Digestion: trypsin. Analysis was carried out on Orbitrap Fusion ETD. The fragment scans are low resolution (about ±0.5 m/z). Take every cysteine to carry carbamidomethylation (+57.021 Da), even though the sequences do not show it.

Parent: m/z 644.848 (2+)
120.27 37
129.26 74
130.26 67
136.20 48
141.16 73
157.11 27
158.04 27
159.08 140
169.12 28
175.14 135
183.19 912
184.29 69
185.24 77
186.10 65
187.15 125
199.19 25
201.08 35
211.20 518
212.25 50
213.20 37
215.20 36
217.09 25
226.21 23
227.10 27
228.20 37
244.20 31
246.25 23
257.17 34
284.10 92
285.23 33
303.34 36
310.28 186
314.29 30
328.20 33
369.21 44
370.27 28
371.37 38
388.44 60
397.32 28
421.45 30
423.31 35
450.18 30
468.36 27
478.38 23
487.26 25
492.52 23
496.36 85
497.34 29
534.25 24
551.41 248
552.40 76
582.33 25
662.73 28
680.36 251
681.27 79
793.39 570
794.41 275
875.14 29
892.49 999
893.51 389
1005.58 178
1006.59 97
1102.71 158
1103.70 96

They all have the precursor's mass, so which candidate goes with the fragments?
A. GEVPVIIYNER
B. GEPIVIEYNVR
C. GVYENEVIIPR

B
Matched ions (b and y): 4 for A, 12 for B and 2 for C.

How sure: 99%
Annotated peaks: 136.20 imm(Y), 157.11 y1-H2O, 159.08 a2, 169.12 b2-H2O, 175.14 y1, 187.15 b2, 257.17 y2-NH3, 284.10 b3, 369.21 a4, 478.38 b5-H2O, 496.36 b5, 497.34 b5 iso1, 534.25 y4-NH3, 551.41 y4, 552.40 y4 iso1, 680.36 y5, 681.27 y5 iso1, 793.39 y6, 794.41 y6 iso1, 892.49 y7, 893.51 y7 iso1, 1005.58 y8, 1006.59 y8 iso1, 1102.71 y9, 1103.70 y9 iso1